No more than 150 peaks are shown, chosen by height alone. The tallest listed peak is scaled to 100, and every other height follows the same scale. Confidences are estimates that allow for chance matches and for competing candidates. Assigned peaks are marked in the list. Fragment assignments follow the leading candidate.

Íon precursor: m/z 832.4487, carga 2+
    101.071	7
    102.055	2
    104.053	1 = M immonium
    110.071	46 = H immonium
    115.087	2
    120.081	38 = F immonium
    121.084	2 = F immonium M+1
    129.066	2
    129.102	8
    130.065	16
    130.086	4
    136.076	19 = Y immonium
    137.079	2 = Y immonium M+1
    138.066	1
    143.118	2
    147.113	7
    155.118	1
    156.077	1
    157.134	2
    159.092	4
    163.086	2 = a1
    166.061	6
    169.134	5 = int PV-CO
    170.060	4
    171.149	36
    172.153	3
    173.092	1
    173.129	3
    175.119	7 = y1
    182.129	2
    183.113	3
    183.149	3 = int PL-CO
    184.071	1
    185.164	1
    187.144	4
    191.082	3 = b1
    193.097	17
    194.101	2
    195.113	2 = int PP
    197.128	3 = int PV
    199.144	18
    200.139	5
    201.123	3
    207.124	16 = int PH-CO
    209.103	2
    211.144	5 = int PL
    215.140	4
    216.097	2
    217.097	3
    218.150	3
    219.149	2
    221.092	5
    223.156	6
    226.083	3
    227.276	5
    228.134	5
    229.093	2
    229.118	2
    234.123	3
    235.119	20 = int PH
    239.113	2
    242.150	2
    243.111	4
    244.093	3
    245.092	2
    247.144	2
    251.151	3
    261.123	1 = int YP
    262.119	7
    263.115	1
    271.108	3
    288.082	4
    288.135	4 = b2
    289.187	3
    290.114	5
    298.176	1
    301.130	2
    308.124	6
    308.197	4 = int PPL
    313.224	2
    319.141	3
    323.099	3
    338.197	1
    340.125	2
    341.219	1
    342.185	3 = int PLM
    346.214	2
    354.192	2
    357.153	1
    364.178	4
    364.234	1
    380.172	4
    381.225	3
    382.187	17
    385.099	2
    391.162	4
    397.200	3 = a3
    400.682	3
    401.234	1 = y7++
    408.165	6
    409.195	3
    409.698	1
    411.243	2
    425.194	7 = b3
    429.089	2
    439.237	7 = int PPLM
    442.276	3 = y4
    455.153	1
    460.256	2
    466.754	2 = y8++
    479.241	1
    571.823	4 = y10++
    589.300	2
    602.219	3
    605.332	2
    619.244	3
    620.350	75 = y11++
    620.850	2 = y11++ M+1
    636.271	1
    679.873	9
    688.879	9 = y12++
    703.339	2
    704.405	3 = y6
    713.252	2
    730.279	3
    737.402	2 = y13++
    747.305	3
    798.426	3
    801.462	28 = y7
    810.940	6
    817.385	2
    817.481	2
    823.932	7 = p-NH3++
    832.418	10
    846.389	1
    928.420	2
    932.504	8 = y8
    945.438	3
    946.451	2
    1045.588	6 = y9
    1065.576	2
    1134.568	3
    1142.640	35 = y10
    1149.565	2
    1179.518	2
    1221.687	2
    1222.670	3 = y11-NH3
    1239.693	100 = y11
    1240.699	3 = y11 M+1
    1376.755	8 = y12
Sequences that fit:
1. [Carbamyl]-FPHPPLMPVYPVAR | strong
PTMs: carbamylation on the N-terminus; Calculated mass: 1662.8705 Da; Bonds covered: 10 of 13; Observed mass: 1662.883 Da; Order not shown by the fragments: V9-Y10, P11-A13

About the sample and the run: Enzyme used for proteolysis: trypsin. Ions fragmented via HCD.